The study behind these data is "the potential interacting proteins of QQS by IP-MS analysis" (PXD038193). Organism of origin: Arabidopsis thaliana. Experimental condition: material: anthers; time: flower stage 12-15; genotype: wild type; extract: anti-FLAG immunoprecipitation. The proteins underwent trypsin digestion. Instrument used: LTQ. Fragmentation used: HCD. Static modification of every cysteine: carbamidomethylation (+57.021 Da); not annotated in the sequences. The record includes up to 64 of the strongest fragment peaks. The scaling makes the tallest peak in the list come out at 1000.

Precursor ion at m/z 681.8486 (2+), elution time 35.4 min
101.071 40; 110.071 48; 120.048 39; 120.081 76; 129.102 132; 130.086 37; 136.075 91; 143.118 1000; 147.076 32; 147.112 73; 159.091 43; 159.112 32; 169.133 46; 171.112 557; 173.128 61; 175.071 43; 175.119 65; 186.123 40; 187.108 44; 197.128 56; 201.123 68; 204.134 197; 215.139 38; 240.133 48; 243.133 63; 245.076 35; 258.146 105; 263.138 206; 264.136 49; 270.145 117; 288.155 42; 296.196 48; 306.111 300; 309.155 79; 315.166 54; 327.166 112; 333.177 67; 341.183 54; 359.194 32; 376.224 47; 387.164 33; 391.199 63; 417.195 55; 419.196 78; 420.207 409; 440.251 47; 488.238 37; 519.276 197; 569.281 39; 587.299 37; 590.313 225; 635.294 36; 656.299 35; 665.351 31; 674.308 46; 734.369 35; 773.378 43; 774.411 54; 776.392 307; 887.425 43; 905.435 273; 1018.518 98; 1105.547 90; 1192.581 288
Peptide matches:
* AVSSLEWAVSEGK, probability 99%
Molecular formula: C60H95N15O21
Theoretical neutral mass: 1361.6827 Da
Precursor mass error: -0.0 ppm
Explained intensity: 74%
Bond coverage: 11 of 12
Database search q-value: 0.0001
Measured neutral mass: 1361.683 Da
Stretches of unproven order: A1-V2
Fragment annotation: 129.102 y1-H2O | 130.086 y1-NH3 | 143.118 a2 | 147.076 SS-CO internal | 147.112 y1 | 159.091 imm(W) | 171.112 b2 | 173.128 SL-CO internal | 175.071 SS internal | 186.123 y2-H2O | 187.108 y2-NH3 | 201.123 SL internal | 204.134 y2 | 215.139 LE-CO internal | 240.133 b3-H2O | 243.133 LE internal | 258.146 b3 | 270.145 SSL-H2O internal | 288.155 SSL internal | 315.166 y3-H2O | 327.166 b4-H2O | 333.177 y3 | 387.164 EWA internal | 417.195 SSLE internal | 420.207 y4 | 440.251 b5-H2O | 519.276 y5 | 587.299 b6 | 590.313 y6 | 773.378 b7 | 776.392 y7 | 887.425 y8-H2O | 905.435 y8 | 1018.518 y9 | 1105.547 y10 | 1192.581 y11